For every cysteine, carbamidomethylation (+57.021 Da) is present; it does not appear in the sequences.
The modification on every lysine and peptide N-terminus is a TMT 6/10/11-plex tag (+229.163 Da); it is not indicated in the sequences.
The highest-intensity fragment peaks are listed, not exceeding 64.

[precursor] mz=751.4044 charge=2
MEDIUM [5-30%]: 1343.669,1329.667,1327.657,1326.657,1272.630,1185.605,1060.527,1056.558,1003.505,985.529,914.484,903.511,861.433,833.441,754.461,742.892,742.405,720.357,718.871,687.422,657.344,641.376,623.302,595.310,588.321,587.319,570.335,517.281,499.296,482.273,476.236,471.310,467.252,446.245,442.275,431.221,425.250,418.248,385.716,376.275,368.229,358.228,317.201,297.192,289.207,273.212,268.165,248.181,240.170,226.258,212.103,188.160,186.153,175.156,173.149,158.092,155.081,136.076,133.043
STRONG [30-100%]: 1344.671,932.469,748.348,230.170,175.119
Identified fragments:
y1: 175.119
y4: 442.275
y5: 499.296
y6: 570.335
y7: 641.376
y8: 754.461
y9: 914.484
y10: 985.529
y11: 1056.558
y12: 1185.605
b1: 317.201
b2: 446.245
b3: 517.281
b4: 588.321
b5: 748.348
b6: 861.433
b7: 932.469
b8: 1003.505
b9: 1060.527
y1-NH3: 158.092
y4-NH3: 425.250
y5-NH3: 482.273
a1: 289.207
a2: 418.248
a5: 720.357
a6: 833.441
parent-H2O++: 742.405
parent-NH3++: 742.892
internal-GP: 155.081
internal-GPG: 212.103
internal-PGI: 268.165
C(cam) immonium: 133.043
cleaved tag: 230.170
Peptide call: SEAACLAAGPGIR, very high
Modifications: only the fixed ones
Molecular formula: C60[13C]4H109N18[15N]O20S
Calculated mass: 1500.7922 Da
Mass error: +1.4 ppm
Explained intensity: 65%
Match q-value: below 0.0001
Organism: Homo sapiens
Measured neutral mass: 1500.794 Da

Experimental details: The sample analysed here came from Homo sapiens. Recorded for this sample: strain: SaOS-2; material: osteosarcoma cells; tmt mix: MST4 overexpression and empty vector control, three replicates each. Protein cleavage by trypsin. The instrument in this experiment was Orbitrap Fusion; ions were fragmented by HCD.